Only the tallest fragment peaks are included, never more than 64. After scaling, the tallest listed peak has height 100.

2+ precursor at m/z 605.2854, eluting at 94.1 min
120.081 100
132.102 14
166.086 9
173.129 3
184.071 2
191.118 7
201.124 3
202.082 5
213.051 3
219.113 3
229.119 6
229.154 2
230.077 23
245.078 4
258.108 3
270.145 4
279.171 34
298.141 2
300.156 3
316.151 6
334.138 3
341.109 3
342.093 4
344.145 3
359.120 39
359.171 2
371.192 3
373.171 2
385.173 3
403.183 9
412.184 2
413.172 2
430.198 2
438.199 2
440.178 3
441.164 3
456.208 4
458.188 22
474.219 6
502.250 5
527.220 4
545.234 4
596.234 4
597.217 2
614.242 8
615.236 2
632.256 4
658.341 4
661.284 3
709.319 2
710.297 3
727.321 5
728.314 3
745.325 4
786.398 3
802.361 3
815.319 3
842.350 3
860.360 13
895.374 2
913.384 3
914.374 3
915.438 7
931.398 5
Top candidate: NDEVSSLDAFL
How sure: 99%
Modified residues: none
Monoisotopic mass: 1208.5561 Da
Precursor error: +0.1 ppm
Explained intensity: 78%
Observed mass: 1208.556 Da
Peptide ends: one end was not made by the enzyme
Peak assignments:
120.081 immonium F
359.120 b3
279.171 y2
230.077 b2
458.188 b4
132.102 y1
860.360 b8
403.183 internal EVSS
614.242 b6-H2O
191.118 internal AF-CO
316.151 internal EVS
229.119 internal EV
727.321 b7-H2O
202.082 a2
931.398 b9
342.093 b3-NH3
245.078 internal DE
632.256 b6
441.164 b4-NH3
913.384 b9-H2O
300.156 internal LDA
728.314 b7-NH3
213.051 b2-NH3
842.350 b8-H2O
201.124 internal SL
341.109 b3-H2O
173.129 internal SL-CO
440.178 b4-H2O
344.145 internal DEV
219.113 internal AF
334.138 internal DAF
914.374 b9-NH3
298.141 internal EVS-H2O

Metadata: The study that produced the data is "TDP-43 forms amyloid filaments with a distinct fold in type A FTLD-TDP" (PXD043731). Organism(s): Homo sapiens. Proteins were subjected to digestion with chymotrypsin. These are HCD spectra acquired on Orbitrap Eclipse.